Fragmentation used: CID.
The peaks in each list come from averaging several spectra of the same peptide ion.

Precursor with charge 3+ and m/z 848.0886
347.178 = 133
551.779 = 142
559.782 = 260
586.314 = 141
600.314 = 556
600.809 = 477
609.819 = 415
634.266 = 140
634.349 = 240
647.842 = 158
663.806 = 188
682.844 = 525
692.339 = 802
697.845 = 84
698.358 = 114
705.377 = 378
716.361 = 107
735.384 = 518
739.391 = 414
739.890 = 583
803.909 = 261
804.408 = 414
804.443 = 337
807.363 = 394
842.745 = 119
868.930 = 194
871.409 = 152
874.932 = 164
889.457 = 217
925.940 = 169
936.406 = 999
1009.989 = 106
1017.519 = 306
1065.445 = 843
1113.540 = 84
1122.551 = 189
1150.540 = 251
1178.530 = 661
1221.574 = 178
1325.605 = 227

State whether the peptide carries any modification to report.
No modification to report.

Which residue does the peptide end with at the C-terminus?
Arginine (R)

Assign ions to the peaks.
b11²⁺	559.782
b12-H2O²⁺	600.314
b12-NH3²⁺	600.809
b13²⁺	682.844
y5	692.339
b6	735.384
b14²⁺	739.391
b14²⁺ M+1	739.890
b15²⁺	803.909
b15²⁺ M+1	804.408
y6	807.363
b8	889.457
b17²⁺	925.940
y7	936.406
b19²⁺	1009.989
b10	1017.519
y8	1065.445
y9	1178.530
y10	1325.605

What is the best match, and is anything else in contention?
{"LWHALNPGGATVFLEEDPAWYR": "99%"}

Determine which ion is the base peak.
At m/z 936.406 the ion is y7, which denotes the last 7 residues (EDPAWYR), charge 1+.

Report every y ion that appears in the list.
y5, y6, y7, y8, y9 and y10.

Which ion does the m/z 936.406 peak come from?
The ion y7 gives the peak at m/z 936.406; it corresponds to the last 7 residues (EDPAWYR), charge 1+.